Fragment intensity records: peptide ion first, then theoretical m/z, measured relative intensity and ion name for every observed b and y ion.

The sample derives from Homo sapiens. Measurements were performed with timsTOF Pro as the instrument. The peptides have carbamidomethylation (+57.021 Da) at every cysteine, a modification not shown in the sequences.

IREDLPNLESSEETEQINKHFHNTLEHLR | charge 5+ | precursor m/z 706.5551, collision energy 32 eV
362.703,25 b6++
419.725,27 b7++
425.262,10 y3+
476.267,21 b8++
510.273,67 y8++
514.262,41 b4+
540.788,27 b9++
554.305,17 y4+
584.304,28 b10++
627.346,100 b5+
627.820,21 b11++
652.336,23 y10++
667.389,29 y5+
768.436,27 y6+
807.386,28 b14++
829.947,32 y13++
838.442,31 b7+
893.977,4 y14++
951.526,24 b8+
958.498,33 y15++
1009.022,25 y16++
1019.538,19 y8+
1073.543,31 y17++
1167.600,25 b10+
1181.580,35 y19++
1225.096,13 y20++
1289.618,10 y21++
1303.665,5 y10+
1431.686,21 b24++

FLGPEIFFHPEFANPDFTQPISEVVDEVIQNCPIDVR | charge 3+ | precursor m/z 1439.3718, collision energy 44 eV
599.351,33 y5+
759.382,71 y6+
873.425,12 y7+
951.497,13 b8+
1001.483,23 y8+
1114.567,56 y9+
1118.031,28 b19++
1213.636,35 y10+
1223.099,44 b21++
1229.618,39 y21++
1335.658,9 y23++
1428.198,34 y25++
1430.205,9 b25++
1457.705,19 y12+
1501.732,18 y26++
1658.316,100 b29++

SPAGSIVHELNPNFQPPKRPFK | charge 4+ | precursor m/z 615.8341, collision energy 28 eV
256.129,43 b3+
435.271,47 y7++
439.722,70 b9++
553.285,98 b11++
678.383,67 y11++
791.946,100 y13++
869.536,20 y7+
991.521,11 b10+
1074.589,43 y18++